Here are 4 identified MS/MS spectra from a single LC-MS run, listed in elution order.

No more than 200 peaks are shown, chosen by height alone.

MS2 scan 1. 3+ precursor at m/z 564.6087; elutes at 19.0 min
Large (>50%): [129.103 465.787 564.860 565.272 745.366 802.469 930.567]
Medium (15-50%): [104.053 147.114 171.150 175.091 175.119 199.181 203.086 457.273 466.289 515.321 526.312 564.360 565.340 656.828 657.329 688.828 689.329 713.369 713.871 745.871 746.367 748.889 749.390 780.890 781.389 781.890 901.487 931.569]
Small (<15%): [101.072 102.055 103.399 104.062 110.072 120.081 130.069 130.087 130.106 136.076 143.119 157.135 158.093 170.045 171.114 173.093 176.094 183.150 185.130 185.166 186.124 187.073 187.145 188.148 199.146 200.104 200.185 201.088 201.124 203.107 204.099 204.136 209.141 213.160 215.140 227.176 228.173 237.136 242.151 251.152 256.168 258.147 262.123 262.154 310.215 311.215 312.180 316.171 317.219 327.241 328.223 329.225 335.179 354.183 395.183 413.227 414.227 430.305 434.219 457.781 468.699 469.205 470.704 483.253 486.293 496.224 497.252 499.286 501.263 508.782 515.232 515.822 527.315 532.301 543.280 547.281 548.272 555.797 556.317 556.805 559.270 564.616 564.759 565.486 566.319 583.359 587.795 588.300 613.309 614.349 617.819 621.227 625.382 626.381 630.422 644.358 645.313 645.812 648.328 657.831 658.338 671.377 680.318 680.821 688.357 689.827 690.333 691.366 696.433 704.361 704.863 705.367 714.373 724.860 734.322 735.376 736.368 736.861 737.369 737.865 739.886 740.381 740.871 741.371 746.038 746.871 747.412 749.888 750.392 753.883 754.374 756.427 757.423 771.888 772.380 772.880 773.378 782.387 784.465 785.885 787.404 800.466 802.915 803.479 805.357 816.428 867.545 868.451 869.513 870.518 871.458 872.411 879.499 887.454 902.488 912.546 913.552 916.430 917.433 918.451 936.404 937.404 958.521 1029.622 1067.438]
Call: MALSDRM(+15.99)DMVLTHR
Confidence in the match: 99%
PTMs: oxidation on M7 | Monoisotopic mass: 1690.7953 Da | Share of listed intensity explained: 42% | Bond coverage: 12 of 13 | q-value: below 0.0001
Annotated peaks: Imm-M = 104.053, Imm-H = 110.072, y1-NH3 = 158.093, a2 = 175.091, y1 = 175.119, a2 13C = 176.094, b2 = 203.086, y2 = 312.180, b3 = 316.171, y3 = 413.227, y3 13C = 414.227, b8++ = 468.699, b8++ 13C = 469.205, y12+++ = 497.252, y4 = 526.312, y4 13C = 527.315, y9-CH4SO++ = 555.797, y9++ = 587.795, y9++ 13C = 588.300, y10-CH4SO++ = 613.309, y5 = 625.382, y5 13C = 626.381, y10++ = 645.313, y10++ 13C = 645.812, y11-CH4SO++ = 656.828, y11-CH4SO++ 13C = 657.329, y11-CH4SO++ 13C2 = 657.831, y11-CH4SO++ 13C3 = 658.338, y11-NH3++ = 680.318, y11-NH3++ 13C = 680.821, y11++ = 688.828, y11++ 13C = 689.329, y11++ 13C2 = 689.827, y11++ 13C3 = 690.333, y12-CH4SO++ = 713.369, y12-CH4SO++ 13C = 713.871, y12-CH4SO++ 13C2 = 714.373, y12-H2O++ = 736.368, y12-NH3++ = 736.861, y12-NH3++ 13C = 737.369, y12-NH3++ 13C2 = 737.865, y12++ = 745.366, y12++ 13C = 745.871, y12++ 13C2 = 746.367, y12++ 13C3 = 746.871, y13-CH4SO++ = 748.889, y13-CH4SO++ 13C = 749.390, y13-CH4SO++ 13C2 = 749.888, y13-CH4SO++ 13C3 = 750.392, y6 = 756.427, y13-H2O++ = 771.888, y13-NH3++ = 772.380, y13-NH3++ 13C = 772.880, y13-NH3++ 13C2 = 773.378, y13++ = 780.890, y13++ 13C = 781.389, y13++ 13C2 = 781.890, y13++ 13C3 = 782.387, y7 = 871.458, b8 = 936.404, b8 13C = 937.404, b9 = 1067.438
Further peaks fit a co-eluting peptide: VVKGDSLIGLK (2+), giving y1 = 147.114, b2 = 199.146, y3 = 317.219, b3 = 327.241, y4 = 430.305, y6 = 630.422, y8 = 802.469, b9 = 869.513, y9 = 930.567

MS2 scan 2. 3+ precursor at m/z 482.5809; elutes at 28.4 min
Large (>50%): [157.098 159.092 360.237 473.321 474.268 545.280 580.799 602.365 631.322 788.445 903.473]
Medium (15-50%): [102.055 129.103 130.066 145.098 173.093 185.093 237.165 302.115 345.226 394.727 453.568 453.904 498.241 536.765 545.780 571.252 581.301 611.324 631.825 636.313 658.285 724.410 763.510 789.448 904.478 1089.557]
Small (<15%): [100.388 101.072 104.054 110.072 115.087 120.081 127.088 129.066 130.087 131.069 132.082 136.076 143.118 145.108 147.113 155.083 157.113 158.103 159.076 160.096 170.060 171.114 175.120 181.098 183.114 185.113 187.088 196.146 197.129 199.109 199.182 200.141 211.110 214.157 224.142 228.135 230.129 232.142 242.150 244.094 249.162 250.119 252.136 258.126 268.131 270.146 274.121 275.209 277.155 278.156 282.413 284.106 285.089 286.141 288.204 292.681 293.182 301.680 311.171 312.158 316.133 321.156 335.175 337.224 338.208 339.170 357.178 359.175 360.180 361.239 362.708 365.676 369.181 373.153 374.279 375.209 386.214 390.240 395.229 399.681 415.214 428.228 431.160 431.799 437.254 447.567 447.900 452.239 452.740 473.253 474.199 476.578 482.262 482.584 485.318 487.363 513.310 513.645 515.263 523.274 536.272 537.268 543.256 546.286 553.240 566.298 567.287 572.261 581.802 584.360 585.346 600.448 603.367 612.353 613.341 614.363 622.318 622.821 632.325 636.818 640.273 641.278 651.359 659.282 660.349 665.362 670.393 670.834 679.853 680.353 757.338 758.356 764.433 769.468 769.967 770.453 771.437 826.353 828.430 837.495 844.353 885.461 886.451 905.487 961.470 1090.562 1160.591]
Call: SPTAWDWELGRK
Confidence in the match: 99%
PTMs: none | Monoisotopic mass: 1444.7099 Da | Share of listed intensity explained: 70% | Bond coverage: 10 of 11 | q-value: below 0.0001
Annotated peaks: Imm-E = 102.055, y1-H2O = 129.103, y1-NH3 = 130.087, int. LG-CO = 143.118, int. TA-CO = 145.098, y1 = 147.113, int. TA-H2O = 155.083, a2 = 157.098, a2 13C = 158.103, Imm-W = 159.092, Imm-W 13C = 160.096, int. LG = 171.114, int. TA = 173.093, int. PT-H2O = 181.098, b2 = 185.093, int. PT = 199.109, int. AW-CO = 230.129, y4++ = 237.165, int. PTA-H2O = 252.136, int. AW = 258.126, b3-H2O = 268.131, int. PTA = 270.146, int. WD-CO = 274.121, b3 = 286.141, y5-H2O++ = 292.681, y5-H2O++ 13C = 293.182, int. WD = 302.115, int. WE = 316.133, b4-H2O = 339.170, b4 = 357.178, int. TAW = 359.175, y3 = 360.237, y3 13C = 361.239, int. AWD = 373.153, y6-NH3++ = 386.214, y6++ = 394.727, y6++ 13C = 395.229, int. DWE = 431.160, y7++ = 452.239, y7++ 13C = 452.740, y11+++ = 453.568, y11+++ 13C = 453.904, y4 = 473.321, int. TAWD = 474.199, p-H2O+++ = 476.578, a5 = 515.263, y8-H2O++ = 536.272, y8-NH3++ = 536.765, y8-NH3++ 13C = 537.268, b5 = 543.256, y8++ = 545.280, y8++ 13C = 545.780, y8++ 13C2 = 546.286, int. PTAWD = 571.252, y9++ = 580.799, y9++ 13C = 581.301, y9++ 13C2 = 581.802, y5-H2O = 584.360, y5 = 602.365, y5 13C = 603.367, y10-H2O++ = 622.318, y10-H2O++ 13C = 622.821, y10++ = 631.322, y10++ 13C = 631.825, y10++ 13C2 = 632.325, b6-H2O = 640.273, b6-H2O 13C = 641.278, b6 = 658.285, b6 13C = 659.282, y11++ = 679.853, y11++ 13C = 680.353, int. PTAWDW = 757.338, y6 = 788.445, y6 13C = 789.448, b7-H2O = 826.353, y7-H2O = 885.461, y7-NH3 = 886.451, y7 = 903.473, y7 13C = 904.478, y7 13C2 = 905.487, y8 = 1089.557, y8 13C = 1090.562, y9 = 1160.591
Further peaks fit a co-eluting peptide: QILLYGMK (2+), giving b2 = 242.150, y2 = 278.156, y3 = 335.175, y4 = 498.241, y5 = 611.324, y6 = 724.410, y7 = 837.495

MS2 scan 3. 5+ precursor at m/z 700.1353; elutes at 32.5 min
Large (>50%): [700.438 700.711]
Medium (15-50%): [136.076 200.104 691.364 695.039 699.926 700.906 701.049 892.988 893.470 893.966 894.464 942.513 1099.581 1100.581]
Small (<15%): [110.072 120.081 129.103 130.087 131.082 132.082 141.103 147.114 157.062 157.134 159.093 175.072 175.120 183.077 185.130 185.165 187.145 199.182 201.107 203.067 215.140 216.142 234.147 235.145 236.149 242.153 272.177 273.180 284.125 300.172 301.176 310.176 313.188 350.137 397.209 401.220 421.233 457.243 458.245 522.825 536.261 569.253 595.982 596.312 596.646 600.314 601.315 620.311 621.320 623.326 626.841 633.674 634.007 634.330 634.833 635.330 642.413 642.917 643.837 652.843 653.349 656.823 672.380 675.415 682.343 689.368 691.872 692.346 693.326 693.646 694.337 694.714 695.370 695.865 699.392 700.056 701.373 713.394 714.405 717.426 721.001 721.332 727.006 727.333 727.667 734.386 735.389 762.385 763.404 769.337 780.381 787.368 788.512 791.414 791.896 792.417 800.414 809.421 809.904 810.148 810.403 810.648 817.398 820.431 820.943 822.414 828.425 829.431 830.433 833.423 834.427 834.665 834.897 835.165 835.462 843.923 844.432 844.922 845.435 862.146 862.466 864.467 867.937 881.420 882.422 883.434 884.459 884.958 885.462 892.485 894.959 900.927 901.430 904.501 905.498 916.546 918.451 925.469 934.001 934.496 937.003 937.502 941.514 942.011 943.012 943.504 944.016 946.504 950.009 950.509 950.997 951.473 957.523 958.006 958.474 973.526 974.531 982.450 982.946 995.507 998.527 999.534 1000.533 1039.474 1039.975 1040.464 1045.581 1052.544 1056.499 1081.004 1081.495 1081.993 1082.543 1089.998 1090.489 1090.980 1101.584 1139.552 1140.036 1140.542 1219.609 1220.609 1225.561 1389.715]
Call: SDDQDEGAIGKRHDIYYNTVDGTLAAAYFYK
Confidence in the match: 90%
PTMs: none | Monoisotopic mass: 3495.6219 Da | Share of listed intensity explained: 10% | Bond coverage: 14 of 30 | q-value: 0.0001
Annotated peaks: Imm-H = 110.072, Imm-F = 120.081, y1-H2O = 129.103, y1-NH3 = 130.087, Imm-Y = 136.076, y1 = 147.114, a2 = 175.072, b2 = 203.067, y2 = 310.176, y3 = 457.243, y4 = 620.311, y4 13C = 621.320, b18+++ = 693.326, b19+++ = 727.006, y6 = 762.385, y7 = 833.423, y7 13C = 834.427, b16++ = 900.927, b16++ 13C = 901.430, y8 = 946.504, b17++ = 982.450, b17++ 13C = 982.946, b18++ = 1039.474, b18++ 13C = 1039.975, b19++ = 1089.998, y11 = 1219.609, y11 13C = 1220.609, b22++ = 1225.561
Further peaks fit a co-eluting peptide: IWTGLDLPAEGAR (2+), giving y1 = 175.120, b2 = 300.172, b3 = 401.220, b4 = 458.245, y6 = 600.314, y7 = 713.394, y8 = 828.425, y9 = 941.514, y10 = 998.527, y11 = 1099.581

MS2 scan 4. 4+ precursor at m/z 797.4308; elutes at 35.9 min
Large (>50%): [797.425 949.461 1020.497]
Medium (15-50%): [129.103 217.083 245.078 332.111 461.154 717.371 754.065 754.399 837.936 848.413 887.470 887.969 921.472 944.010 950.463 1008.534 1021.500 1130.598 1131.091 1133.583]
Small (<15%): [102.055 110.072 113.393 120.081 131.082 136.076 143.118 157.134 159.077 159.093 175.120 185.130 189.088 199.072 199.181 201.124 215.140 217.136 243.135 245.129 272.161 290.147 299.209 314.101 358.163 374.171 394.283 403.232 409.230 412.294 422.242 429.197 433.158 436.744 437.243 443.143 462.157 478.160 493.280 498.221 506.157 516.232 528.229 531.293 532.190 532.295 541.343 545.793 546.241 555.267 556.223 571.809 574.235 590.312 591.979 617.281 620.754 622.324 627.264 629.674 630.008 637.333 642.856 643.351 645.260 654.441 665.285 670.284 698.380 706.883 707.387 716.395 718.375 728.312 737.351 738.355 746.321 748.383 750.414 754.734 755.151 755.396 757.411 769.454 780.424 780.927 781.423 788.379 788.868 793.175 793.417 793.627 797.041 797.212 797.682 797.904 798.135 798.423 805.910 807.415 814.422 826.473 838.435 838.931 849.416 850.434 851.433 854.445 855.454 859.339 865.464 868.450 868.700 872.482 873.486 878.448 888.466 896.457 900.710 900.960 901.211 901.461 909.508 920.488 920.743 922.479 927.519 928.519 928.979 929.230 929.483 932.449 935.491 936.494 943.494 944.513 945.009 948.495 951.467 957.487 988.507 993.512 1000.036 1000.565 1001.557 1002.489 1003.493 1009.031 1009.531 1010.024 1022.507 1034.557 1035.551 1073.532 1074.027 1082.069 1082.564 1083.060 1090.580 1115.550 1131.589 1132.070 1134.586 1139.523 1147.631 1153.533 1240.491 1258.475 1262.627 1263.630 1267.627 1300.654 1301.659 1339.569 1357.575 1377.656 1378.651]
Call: GLKIELDGTPFEIVDFQHFKPGKGGAMVR
Confidence in the match: 99%
PTMs: none | Monoisotopic mass: 3185.6696 Da | Share of listed intensity explained: 34% | Bond coverage: 17 of 28 | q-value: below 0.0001
Annotated peaks: Imm-E = 102.055, Imm-H = 110.072, Imm-F = 120.081, a2 = 143.118, y1 = 175.120, b3 = 299.209, int. ELD = 358.163, int. PFE = 374.171, b4-H2O = 394.283, b4 = 412.294, y9++ = 436.744, y9++ 13C = 437.243, b5 = 541.343, y6 = 590.312, y16+++ = 591.979, y17+++ = 629.674, y17+++ 13C = 630.008, y12++ = 642.856, b13-H2O++ = 698.380, y13++ = 706.883, b13++ = 707.387, y20+++ = 754.065, y20+++ 13C = 754.399, y20+++ 13C2 = 754.734, b7 = 769.454, y14++ = 780.424, y14++ 13C = 780.927, y14++ 13C2 = 781.423, p-NH3++++ = 793.175, p++++ = 797.425, p++++ 13C = 797.682, b8 = 826.473, y15++ = 837.936, y15++ 13C = 838.435, y15++ 13C2 = 838.931, y9 = 872.482, y9 13C = 873.486, y16++ = 887.470, y16++ 13C = 887.969, y16++ 13C2 = 888.466, b9-H2O = 909.508, b9 = 927.519, b9 13C = 928.519, y17-NH3++ = 935.491, b17-NH3++ = 943.494, y17++ = 944.010, y17++ 13C = 944.513, y17++ 13C2 = 945.009, y18++ = 1008.534, y18++ 13C = 1009.031, y18++ 13C2 = 1009.531, y18++ 13C3 = 1010.024, y19++ = 1082.069, y19++ 13C = 1082.564, y19++ 13C2 = 1083.060, y20++ = 1130.598, y20++ 13C = 1131.091, y20++ 13C2 = 1131.589
Further peaks fit a co-eluting peptide: SEDEIATMWQLDR (2+), giving b2 = 217.083, y2 = 290.147, b3 = 332.111, y3 = 403.232, b4 = 461.154, y4 = 531.293, b5 = 574.235, y5 = 717.371, b7 = 746.321, y6 = 848.413, y7 = 949.461, y8 = 1020.497, y9 = 1133.583, y10 = 1262.627, y11 = 1377.656

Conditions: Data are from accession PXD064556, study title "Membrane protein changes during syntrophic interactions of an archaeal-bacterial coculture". The study's record names Nitratidesulfovibrio vulgaris str. Hildenborough and Methanococcus maripaludis S2. Sample conditions: material: whole cells; medium: CCMA medium, anaerobic, 37 °C; time: stationary phase. Protein digestion was performed with trypsin. The spectra come from Orbitrap Exploris 480, and fragmentation was by HCD.